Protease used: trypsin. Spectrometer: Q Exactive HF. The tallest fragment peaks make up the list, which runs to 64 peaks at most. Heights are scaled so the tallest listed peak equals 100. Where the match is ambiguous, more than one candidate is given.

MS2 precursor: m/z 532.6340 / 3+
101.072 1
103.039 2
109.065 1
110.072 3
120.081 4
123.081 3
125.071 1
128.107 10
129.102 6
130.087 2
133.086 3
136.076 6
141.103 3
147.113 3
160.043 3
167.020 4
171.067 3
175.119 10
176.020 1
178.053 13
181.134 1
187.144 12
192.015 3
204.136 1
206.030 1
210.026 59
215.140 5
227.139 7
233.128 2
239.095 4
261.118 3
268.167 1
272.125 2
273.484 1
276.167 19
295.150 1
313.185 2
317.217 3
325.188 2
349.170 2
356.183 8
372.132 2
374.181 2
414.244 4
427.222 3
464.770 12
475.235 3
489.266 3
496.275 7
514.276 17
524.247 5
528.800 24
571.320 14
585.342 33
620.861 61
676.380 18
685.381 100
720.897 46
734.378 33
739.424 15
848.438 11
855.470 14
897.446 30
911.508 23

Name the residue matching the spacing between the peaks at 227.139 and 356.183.
Gap: 129.044 | Match: glutamate (E) | Residue mass: 129.043

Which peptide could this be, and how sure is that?
(+42.01)-LAEALQTAGATRPVR (fairly confident, 85%) or something else (doubtful, 15%)

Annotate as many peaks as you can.
101.072 Q immonium, 128.107 a1+, 175.119 y1+, 227.139 b2+, 272.125 int(AEA), 313.185 int(ALQ), 356.183 b3+, 414.244 y8++, 427.222 b4+, 464.770 y9++, 528.800 y10++, 585.342 y11++, 620.861 y12++, 676.380 y13-H2O++, 685.381 y13++, 720.897 y14++, 739.424 y7-NH3+, 911.508 y9-NH3+

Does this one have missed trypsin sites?
None were missed.

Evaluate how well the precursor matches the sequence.
Against the calculated m/z of 532.6336, the error is +0.7 ppm.

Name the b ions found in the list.
b2, b3 and b4.